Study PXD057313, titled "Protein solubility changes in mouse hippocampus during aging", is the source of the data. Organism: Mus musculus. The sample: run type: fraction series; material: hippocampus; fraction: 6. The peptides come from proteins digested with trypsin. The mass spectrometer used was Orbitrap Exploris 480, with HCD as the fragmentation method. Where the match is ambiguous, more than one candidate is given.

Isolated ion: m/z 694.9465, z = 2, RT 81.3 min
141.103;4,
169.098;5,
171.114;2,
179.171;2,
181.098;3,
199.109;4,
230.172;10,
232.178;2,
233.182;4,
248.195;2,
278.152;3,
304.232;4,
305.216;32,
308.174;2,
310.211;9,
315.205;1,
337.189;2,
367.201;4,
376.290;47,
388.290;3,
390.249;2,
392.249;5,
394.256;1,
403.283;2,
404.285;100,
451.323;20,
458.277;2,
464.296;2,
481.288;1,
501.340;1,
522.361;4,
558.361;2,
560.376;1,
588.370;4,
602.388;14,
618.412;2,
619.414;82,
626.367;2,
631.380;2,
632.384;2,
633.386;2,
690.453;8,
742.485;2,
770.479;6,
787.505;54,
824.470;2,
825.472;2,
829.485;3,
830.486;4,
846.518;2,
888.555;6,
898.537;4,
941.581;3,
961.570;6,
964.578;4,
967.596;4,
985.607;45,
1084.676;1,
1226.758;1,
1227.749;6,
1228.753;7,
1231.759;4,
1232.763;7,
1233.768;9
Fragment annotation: y1 +K[TMTpro] 451.323, y2 +A 522.361, y3 +P 619.414, y4 +A 690.453, y5 +P 787.505, y5²⁺ 394.256, y6 +T 888.555, y7 +P 985.607, b1 +[TMTpro]-V 404.285, b2 +P 501.340, b3 +T 602.388, b5 +PA 770.479, y7-H2O 967.596, a1 376.290, a5 742.485, PA-CO internal 141.103, PA internal 169.098, PT-CO internal 171.114, PT-H2O internal 181.098, PT internal 199.109, PAPA internal 337.189, PTPA internal 367.201, whole tag 305.216
Likeliest peptide: [TMTpro]-VPTPAPAK[TMTpro]
Confidence: almost certain
Modified residues: a TMTpro tag on the N-terminus and a TMTpro tag on K8; Formula: C52[13C]14H111N11[15N]4O16; Theoretical neutral mass: 1387.8684 Da; Matched intensity: 77%; Cleavages seen: 7 of 7; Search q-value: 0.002; Species: Mus musculus; Measured neutral mass: 1387.878 Da; Residues whose order the peaks leave open: none